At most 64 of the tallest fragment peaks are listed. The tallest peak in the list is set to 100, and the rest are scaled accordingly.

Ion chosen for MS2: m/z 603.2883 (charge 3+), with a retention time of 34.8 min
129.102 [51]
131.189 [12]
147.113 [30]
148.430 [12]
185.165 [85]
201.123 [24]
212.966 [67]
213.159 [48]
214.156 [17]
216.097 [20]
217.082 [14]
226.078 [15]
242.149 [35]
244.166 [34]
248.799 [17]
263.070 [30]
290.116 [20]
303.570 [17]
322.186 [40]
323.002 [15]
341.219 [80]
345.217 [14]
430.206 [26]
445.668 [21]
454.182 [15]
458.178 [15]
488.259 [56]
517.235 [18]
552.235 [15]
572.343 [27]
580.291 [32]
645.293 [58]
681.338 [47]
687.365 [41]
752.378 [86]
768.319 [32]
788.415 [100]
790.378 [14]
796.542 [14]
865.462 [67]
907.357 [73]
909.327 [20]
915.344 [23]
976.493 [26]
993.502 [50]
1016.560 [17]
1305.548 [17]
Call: GRSESQM(ox)DITDINTPK
ID confidence: confident
PTMs: oxidation on M7
Monoisotopic mass: 1806.8418 Da
Error: +0.7 ppm
Explained intensity: 32%
Backbone bonds with an ion: 10 of 15
Organism: Bos taurus
Observed mass: 1806.843 Da
Order taken from the database: G1-E4, M7-D8, I12-N13
Ions assigned:
  129.10 y1-H2O
  147.11 y1
  244.17 y2
  345.22 y3
  430.21 b4
  445.67 b8-NH3++
  454.18 b8++
  517.24 b5
  552.24 b10-H2O++
  572.34 y5
  645.29 b6
  687.37 y6
  788.42 y7
  907.36 b8

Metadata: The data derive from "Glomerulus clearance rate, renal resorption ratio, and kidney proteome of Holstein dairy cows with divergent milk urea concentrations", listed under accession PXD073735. The sample originates from Bos taurus. Sample details: strain: German Holstein; material: kidney cortex and medulla; medium: total mixed ration, 15% crude protein. Proteolysis was carried out with trypsin. Data acquired on Q Exactive HF.